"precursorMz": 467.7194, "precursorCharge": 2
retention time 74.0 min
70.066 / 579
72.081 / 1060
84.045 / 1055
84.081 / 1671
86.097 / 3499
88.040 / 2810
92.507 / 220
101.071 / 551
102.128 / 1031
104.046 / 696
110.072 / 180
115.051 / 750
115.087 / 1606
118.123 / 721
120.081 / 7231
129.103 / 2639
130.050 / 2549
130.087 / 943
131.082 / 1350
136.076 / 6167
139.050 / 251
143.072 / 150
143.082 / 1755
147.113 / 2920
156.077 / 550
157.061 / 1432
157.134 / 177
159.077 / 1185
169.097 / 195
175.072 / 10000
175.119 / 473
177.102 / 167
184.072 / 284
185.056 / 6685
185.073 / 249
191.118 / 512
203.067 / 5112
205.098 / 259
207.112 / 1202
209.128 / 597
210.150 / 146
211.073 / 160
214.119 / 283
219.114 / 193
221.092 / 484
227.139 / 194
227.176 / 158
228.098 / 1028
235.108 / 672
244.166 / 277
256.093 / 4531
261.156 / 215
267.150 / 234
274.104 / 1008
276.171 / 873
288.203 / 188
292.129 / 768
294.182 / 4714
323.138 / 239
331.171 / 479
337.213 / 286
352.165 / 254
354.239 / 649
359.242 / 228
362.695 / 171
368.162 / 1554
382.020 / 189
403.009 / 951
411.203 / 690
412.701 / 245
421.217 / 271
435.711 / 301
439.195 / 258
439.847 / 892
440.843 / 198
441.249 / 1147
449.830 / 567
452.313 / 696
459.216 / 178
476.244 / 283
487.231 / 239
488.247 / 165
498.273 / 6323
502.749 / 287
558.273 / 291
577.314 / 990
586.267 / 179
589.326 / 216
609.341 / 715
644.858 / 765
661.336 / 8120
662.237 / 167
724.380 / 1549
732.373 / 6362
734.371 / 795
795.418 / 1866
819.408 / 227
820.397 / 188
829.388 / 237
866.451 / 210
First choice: DSAYGFFK
Match confidence: 99%
Calculated mass: 933.4232 Da | Precursor mass error: +1.1 ppm | Intensity explained: 69% | Bond coverage: 7 of 7 | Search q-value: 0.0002 | Measured neutral mass: 933.424 Da | Residues the ladder does not order: none
Labelled peaks: 84.081 (immonium K-17), 88.040 (a_1), 120.081 (immonium F), 129.103 (y_1-18), 130.087 (y_1-17), 131.082 (SA-28 internal), 136.076 (immonium Y), 147.113 (y_1), 159.077 (SA internal), 175.072 (a_2), 177.102 (GF-28 internal), 185.056 (b_2-18), 203.067 (b_2), 205.098 (GF internal), 207.112 (AY-28 internal), 221.092 (YG internal), 235.108 (AY internal), 256.093 (b_3-18), 274.104 (b_3), 276.171 (y_2-18), 292.129 (AYG internal), 294.182 (y_2), 331.171 (y_5^2), 352.165 (GFF internal), 368.162 (YGF internal), 439.195 (AYGF internal), 441.249 (y_3), 498.273 (y_4), 661.336 (y_5), 732.373 (y_6), 819.408 (y_7)

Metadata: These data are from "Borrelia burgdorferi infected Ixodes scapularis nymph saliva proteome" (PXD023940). Experimental condition: organism: Ixodes scapularis; material: saliva. For digestion, trypsin was used. The peptides were measured on Q Exactive.